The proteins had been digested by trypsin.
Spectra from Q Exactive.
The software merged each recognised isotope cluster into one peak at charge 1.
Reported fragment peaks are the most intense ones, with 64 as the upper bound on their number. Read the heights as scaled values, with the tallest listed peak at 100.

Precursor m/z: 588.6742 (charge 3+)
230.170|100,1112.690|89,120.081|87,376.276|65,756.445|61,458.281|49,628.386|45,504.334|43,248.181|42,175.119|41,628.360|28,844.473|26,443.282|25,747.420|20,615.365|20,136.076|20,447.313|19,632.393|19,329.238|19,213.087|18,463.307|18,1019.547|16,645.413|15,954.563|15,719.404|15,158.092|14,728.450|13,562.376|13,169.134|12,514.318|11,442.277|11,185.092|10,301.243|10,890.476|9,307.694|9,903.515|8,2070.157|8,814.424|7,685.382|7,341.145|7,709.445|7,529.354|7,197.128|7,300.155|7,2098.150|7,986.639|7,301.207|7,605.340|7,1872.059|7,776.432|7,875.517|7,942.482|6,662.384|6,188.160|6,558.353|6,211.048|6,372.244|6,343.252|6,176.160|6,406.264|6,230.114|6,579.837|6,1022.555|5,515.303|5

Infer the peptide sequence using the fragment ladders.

The 3+ precursor at m/z 588.6742 corresponds to a neutral mass of 1763.001 Da.

y ladder, read from the C-terminal end, beginning with water plus a proton (19.018):
y1 376.276: +357.258 = K(+229.16)
y2 463.307: +87.031 = S
y3 562.376: +99.069 = V
y4 709.445: +147.069 = F
Subtracting the last y ion from MH+: 1054.56 = an unresolved gap

b series, N-terminal residue first, counted from a proton (1.007):
b1 329.238: +328.231 = V with the terminal +229.16
b2 443.282: +114.044 = N
b4 685.382: +242.100 = perhaps N + Q (order unknown)
b5 814.424: +129.042 = E
b6 942.482: +128.058 = Q

From b 942.482, y 709.445 and the neutral mass: 113.09 = L/I

Putting the steps together: (tmt)-VN<242.100>EQLFVSK(tmt). This is not a full sequence. Any L could be I.

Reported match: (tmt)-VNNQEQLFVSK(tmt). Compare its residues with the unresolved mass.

NQ accounts for the 242.100 gap (calc. 242.102).
The whole peptide comes to 1762.998 Da, against 1763.001 measured.

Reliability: firm
What each peak is: 230.170 cleaved tag, 120.081 imm. F, 376.276 y1, 443.282 b2, 329.238 b1, 463.307 y2, 562.376 y3, 301.243 a1, 814.424 b5, 685.382 b4, 709.445 y4, 942.482 b6